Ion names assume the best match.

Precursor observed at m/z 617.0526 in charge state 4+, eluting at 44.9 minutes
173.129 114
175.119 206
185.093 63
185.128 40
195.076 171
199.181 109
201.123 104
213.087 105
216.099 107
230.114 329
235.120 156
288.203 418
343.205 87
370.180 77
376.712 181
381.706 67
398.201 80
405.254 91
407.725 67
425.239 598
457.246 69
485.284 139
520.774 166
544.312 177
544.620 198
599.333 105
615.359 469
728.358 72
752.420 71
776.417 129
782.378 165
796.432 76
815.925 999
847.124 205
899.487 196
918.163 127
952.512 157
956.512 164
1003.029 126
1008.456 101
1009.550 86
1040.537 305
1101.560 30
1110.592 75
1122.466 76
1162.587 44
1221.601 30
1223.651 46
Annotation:
| m/z | ion |
|---|---|
| 175.119 | y1 |
| 288.203 | y2 |
| 343.205 | y6++ |
| 407.725 | y7++ |
| 1040.537 | y9 |
| 520.774 | y9++ |
| 796.432 | y7-H2O |
Sequence: SAFTMHVEAGHSAVPEEGPKDLR
Confidence: tentative, 60%
Precursor neutral mass: 2464.181 Da

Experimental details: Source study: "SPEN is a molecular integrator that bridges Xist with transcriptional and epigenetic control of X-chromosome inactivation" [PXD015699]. Sample: Mus musculus. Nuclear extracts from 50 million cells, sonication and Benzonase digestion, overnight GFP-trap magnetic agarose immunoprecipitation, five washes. Conditions of this sample: material: nuclear extract; extract: GFP-trap immunoprecipitate. The peptides come from proteins digested with trypsin. Fragment spectra were generated by HCD and measured on Q Exactive HF-X.